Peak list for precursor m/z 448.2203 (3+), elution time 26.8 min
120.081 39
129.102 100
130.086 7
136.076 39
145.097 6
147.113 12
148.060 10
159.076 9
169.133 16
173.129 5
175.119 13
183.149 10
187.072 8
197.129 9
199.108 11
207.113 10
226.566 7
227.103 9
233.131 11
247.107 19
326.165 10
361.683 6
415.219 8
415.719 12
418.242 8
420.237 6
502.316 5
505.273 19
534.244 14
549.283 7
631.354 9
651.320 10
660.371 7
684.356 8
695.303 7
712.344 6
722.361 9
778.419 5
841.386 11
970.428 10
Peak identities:
120.081 → imm F
129.102 → y1-18
130.086 → y1-17
136.076 → imm Y
147.113 → y1
418.242 → y3
534.244 → y8^2
549.283 → y4
712.344 → y5
841.386 → y6
970.428 → y7
Putative IDs:
#1 FKPEEYMDRK (confidence 99%)
Elemental formula: C60H91N15O18S
Calculated monoisotopic mass: 1341.6387 Da
Intensity explained: 48%
Cleavages seen: 7 of 9
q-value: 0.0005
Protein match: 3-oxoacyl-[acyl-carrier-protein] synthase 2 (Ferpe_0891, H9UBW0)

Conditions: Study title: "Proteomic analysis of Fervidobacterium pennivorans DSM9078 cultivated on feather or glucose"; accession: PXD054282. The material is from Fervidobacterium pennivorans DSM 9078. The sample: strain: DSM 9078; genome: CP003260. Cleaved with trypsin. Instrument of acquisition: Orbitrap Exploris 480.